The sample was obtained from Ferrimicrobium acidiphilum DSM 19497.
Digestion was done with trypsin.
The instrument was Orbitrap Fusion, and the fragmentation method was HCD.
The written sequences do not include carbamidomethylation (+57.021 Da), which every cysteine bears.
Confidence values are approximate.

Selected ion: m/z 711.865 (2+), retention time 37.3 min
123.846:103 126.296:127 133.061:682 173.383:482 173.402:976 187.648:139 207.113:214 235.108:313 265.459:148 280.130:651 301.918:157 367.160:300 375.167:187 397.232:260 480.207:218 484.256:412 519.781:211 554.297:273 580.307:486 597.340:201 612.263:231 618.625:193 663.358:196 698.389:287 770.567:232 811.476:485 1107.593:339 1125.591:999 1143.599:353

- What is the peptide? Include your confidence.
  QAGINITLSSASFN
Certainty: almost certain

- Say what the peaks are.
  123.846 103 ?
126.296 127 ?
133.061 682 y1
173.383 482 ?
173.402 976 ?
187.648 139 ?
207.113 214 int SF-CO
235.108 313 int SF
265.459 148 ?
280.130 651 y2
301.918 157 ?
367.160 300 y3
375.167 187 ?
397.232 260 ?
480.207 218 ?
484.256 412 b5
519.781 211 ?
554.297 273 ?
580.307 486 b6-NH3
597.340 201 b6
612.263 231 y6
618.625 193 ?
663.358 196 ?
698.389 287 b7
770.567 232 ?
811.476 485 b8
1107.593 339 ?
1125.591 999 b12-H2O
1143.599 353 b12